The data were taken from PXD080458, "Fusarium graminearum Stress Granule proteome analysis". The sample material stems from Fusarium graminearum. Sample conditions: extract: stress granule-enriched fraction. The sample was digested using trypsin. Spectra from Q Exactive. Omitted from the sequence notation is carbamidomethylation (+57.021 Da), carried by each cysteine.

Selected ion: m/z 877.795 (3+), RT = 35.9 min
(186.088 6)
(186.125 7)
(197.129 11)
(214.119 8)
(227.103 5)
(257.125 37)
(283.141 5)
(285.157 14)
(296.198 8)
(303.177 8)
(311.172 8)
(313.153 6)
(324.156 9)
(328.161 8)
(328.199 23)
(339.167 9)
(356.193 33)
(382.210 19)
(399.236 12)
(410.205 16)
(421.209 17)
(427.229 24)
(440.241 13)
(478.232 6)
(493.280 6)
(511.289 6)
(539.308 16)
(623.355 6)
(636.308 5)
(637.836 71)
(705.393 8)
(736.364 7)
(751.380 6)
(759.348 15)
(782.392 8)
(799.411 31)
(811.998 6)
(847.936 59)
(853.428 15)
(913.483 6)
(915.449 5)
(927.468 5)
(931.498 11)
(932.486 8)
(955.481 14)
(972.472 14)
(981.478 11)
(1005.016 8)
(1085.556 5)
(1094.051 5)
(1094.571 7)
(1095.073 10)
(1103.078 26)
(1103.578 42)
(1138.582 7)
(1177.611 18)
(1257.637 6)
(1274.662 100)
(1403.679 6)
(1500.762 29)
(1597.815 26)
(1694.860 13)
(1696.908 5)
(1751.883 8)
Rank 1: AANVAPVVGTGPPPEPPVQAQDVHQR
Conf.: 99%
Modified residues: none
Molecular formula: C115H183N35O36
Calculated mass: 2630.3565 Da
Share of listed intensity explained: 87%
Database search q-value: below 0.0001
Taxon: Gibberella zeae
Residues whose order the peaks leave open: A1-N3, P6-V7, G9-T10, P14-E15, P17-V18, Q21-D22, Q25-R26
Marked peaks: 186.088 is int. AN, 186.125 is int. NV-CO, 197.129 is int. PV, 214.119 is int. NV, 227.103 is int. PE, 257.125 is b3, 285.157 is int. ANV, 296.198 is int. PVV, 303.177 is y2, 313.153 is int. GTGP, 324.156 is int. PPE, 328.161 is int. QAQ, 328.199 is a4, 339.167 is b4-NH3, 356.193 is b4, 382.210 is int. NVAP, 399.236 is a5, 410.205 is b5-NH3, 421.209 is int. PPPE, 427.229 is b5, 440.241 is y3, 493.280 is int. PPVQA, 511.289 is int. PVVGTG, 539.308 is y4, 623.355 is b7, 637.836 is y11(2+), 705.393 is b8-NH3, 782.392 is y6, 799.411 is y14(2+), 847.936 is y15(2+), 853.428 is y7, 955.481 is y18(2+), 981.478 is y8, 1005.016 is y19(2+), 1094.571 is y21-NH3(2+), 1095.073 is y21-NH3(2+) 13C, 1103.078 is y21(2+), 1103.578 is y21(2+) 13C, 1138.582 is y22(2+), 1177.611 is y10, 1257.637 is y11-NH3, 1274.662 is y11, 1500.762 is y13, 1597.815 is y14, 1694.860 is y15, 1751.883 is y16